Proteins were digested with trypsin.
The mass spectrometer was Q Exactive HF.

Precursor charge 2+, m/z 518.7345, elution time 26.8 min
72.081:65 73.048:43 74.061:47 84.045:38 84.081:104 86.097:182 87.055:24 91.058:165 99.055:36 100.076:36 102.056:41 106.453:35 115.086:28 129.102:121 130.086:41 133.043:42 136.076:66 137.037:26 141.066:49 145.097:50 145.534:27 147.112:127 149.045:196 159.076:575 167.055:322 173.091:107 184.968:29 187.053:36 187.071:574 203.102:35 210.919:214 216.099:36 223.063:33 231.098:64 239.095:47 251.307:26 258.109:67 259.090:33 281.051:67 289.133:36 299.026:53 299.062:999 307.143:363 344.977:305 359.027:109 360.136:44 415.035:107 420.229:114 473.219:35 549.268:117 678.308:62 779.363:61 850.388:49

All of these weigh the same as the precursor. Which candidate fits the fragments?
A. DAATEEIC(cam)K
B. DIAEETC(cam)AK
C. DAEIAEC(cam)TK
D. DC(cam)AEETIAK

A, that is, DAATEEIC(cam)K.

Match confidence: confident
Explained peaks:
T immonium: 74.061
E-H2O immonium: 84.045
K-NH3 immonium: 84.081
L/I immonium: 86.097
E immonium: 102.056
y1-H2O: 129.102
y1-NH3: 130.086
C(cam) immonium: 133.043
y1: 147.112
a2: 159.076
b2: 187.071
b3: 258.109
y2-H2O: 289.133
y2: 307.143
y3: 420.229
y4: 549.268
y5: 678.308
y6: 779.363
y7: 850.388